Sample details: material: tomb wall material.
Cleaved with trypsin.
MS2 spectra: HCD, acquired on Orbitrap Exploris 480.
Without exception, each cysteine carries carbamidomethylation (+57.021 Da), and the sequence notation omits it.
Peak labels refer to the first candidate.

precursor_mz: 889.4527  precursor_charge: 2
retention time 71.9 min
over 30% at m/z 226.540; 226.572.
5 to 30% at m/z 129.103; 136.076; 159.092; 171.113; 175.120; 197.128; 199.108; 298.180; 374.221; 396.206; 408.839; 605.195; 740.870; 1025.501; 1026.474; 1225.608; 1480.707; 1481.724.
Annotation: 740.870 (y14^2+) | 1225.608 (y11) | 1025.501 (y9) | 1480.707 (y14) | 175.120 (y1) | 197.128 (b2) | 298.180 (b3)
Rank 1: VPTPTGSLTDLSFEASR, probability 0.90
Modified residues: none
Share of listed intensity explained: 24%
Cleavages seen: 5 of 16
Residues the ladder does not order: V1-P2, P4-G6, S7-L8, T9-S16